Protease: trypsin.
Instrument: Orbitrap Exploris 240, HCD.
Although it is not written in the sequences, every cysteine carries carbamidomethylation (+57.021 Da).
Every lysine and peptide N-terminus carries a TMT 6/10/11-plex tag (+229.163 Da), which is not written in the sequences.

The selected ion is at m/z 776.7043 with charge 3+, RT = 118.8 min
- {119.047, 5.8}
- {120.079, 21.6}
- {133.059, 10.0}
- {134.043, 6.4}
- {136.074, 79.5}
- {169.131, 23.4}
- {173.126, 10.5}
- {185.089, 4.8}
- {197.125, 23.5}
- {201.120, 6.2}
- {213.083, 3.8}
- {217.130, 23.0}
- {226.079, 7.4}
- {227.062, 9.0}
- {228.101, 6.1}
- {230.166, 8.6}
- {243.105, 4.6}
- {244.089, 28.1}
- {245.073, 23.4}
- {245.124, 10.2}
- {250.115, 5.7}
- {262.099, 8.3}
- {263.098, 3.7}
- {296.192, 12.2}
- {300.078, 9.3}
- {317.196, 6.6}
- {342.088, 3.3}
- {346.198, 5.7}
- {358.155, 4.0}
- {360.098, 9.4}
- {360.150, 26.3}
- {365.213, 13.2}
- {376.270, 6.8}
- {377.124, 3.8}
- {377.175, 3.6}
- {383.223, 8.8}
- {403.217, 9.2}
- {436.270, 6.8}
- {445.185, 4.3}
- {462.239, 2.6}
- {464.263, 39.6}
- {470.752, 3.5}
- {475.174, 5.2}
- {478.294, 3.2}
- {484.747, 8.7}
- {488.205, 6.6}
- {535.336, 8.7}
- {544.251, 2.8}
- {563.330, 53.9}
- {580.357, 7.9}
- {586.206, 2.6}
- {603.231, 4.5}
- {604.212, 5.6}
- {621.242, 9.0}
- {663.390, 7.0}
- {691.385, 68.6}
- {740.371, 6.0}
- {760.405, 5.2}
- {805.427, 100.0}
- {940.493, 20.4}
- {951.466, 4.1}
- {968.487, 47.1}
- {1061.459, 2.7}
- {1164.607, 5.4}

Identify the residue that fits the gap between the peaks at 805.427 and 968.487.
The spacing of 163.060 matches tyrosine (Y), whose residue mass is 163.063.

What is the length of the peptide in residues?
Residues: 18.

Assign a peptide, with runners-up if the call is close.
SFVQNYPVVSIEDPFDQD
Assignment confidence: high

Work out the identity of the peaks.
134.043 y1; 262.099 y2; 377.124 y3; 621.242 y5; 317.196 b1; 464.263 b2; 563.330 b3; 691.385 b4; 805.427 b5; 968.487 b6; 1164.607 b8; 244.089 y2-18; 245.073 y2-17; 360.098 y3-17; 603.231 y5-18; 604.212 y5-17; 951.466 b6-17; 436.270 a2; 535.336 a3; 663.390 a4; 940.493 a6; 169.131 int(PV-28); 173.126 int(SI-28); 185.089 int(DP-28); 197.125 int(PV); 201.120 int(SI); 213.083 int(DP); 217.130 int(PF-28); 243.105 int(QN); 245.124 int(PF); 263.098 int(FD); 296.192 int(PVV); 358.155 int(IED); 360.150 int(DPF); 383.223 int(PVVS); 445.185 int(SIED); 475.174 int(DPFD); 488.205 int(PFDQ); 120.079 imm(F); 136.074 imm(Y); 230.166 whole tag

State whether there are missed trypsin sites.
No, none.

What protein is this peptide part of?
Alpha-enolase (Eno1, P17182), residues 282 to 299.